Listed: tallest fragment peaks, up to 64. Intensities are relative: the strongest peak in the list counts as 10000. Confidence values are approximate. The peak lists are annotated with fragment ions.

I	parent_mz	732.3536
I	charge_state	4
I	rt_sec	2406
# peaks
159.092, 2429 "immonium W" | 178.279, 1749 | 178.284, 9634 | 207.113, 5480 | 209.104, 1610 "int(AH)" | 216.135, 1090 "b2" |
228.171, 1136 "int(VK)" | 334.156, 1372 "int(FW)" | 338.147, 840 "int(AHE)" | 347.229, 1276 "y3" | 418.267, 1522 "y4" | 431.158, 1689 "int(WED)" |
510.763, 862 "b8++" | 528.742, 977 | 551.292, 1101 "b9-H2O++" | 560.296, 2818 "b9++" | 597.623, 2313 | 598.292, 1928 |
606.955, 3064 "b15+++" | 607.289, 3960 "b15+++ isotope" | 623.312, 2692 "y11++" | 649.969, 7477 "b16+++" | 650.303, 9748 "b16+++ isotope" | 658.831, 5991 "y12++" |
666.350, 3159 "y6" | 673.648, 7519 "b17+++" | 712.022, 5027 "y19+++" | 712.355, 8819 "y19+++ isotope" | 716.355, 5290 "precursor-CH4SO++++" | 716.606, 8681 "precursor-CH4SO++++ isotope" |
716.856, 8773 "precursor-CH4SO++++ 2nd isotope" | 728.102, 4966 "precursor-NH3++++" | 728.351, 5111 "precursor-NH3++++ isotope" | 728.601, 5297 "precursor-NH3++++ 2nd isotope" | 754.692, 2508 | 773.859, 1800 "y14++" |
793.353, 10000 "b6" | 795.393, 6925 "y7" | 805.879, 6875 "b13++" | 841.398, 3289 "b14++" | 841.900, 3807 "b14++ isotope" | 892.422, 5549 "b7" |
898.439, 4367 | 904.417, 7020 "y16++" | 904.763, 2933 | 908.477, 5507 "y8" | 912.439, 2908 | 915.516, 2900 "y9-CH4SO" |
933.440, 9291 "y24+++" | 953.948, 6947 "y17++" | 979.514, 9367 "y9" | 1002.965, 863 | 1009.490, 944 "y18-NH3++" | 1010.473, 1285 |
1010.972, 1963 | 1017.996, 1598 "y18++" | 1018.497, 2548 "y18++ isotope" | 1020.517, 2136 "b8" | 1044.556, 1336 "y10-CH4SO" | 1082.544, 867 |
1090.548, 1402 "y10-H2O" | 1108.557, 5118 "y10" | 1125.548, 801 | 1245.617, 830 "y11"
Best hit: KSFWEDVKVNFDDAHEAIETM(+15.99)ASIK
Confidence: near certain, 99%
Mods: oxidation on M21 | Formula: C130H196N32O43S | Theoretical neutral mass: 2925.3855 Da | Matched intensity: 84% | Bond coverage: 16 of 24 | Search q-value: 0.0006 | Residues whose order the peaks leave open: F3-D6, N10-F11, T20-M21, S23-K25

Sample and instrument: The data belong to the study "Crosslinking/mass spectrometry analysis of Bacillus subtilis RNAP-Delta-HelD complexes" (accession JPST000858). Recorded for this sample: organism: Bacillus subtilis; material: purified RNA polymerase complex; genotype: RNAP from helD and rpoE (delta) deletion strain; treatment: delta and HelD added; extract: SEC-enriched crosslinked peptides; fraction: SEC fraction 6. Digested with trypsin. The experiment used Orbitrap Fusion Lumos as its mass spectrometer.